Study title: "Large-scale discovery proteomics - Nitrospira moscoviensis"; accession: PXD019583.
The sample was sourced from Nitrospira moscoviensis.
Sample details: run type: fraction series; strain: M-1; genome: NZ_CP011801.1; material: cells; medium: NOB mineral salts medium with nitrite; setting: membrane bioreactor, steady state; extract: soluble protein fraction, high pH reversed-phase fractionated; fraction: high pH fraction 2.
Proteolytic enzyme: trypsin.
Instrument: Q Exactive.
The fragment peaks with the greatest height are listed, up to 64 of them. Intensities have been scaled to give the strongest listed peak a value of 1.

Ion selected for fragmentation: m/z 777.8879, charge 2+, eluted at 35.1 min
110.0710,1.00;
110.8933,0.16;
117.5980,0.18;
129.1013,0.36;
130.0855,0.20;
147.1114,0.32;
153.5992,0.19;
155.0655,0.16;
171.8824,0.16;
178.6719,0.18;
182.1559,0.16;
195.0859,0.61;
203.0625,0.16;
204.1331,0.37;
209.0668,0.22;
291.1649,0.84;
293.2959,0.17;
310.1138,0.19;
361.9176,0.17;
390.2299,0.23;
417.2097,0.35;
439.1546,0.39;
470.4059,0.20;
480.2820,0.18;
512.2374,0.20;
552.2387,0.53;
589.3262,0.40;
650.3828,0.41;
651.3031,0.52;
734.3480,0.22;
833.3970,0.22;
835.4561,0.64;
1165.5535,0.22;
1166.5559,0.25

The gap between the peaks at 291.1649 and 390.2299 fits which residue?
The gap is 99.0650, which matches valine (V), residue mass 99.0684.

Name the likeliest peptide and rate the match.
{"HGDEIVTVDGAAVSGK": "99%"}

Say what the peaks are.
imm H (110.0710), y1-H2O (129.1013), y1-NH3 (130.0855), y1 (147.1114), b2 (195.0859), y2 (204.1331), y3 (291.1649), b3 (310.1138), y4 (390.2299), b8-H2O(2+) (417.2097), b4 (439.1546), b10(2+) (512.2374), b5 (552.2387), y7 (589.3262), b6 (651.3031), b7-H2O (734.3480), b12 (1165.5535), b12 iso1 (1166.5559)

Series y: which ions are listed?
y1, y2, y3, y4 and y7.

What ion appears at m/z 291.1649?
m/z 291.1649 is assigned as y3, that is, the last 3 residues (SGK), charge 1+.

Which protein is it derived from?
PDZ domain-containing protein (NITMOv2_0141, A0A0K2G6I2), residues 82 to 97.

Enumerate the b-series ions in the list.
b2, b3, b4, b5, b6, b10 and b12.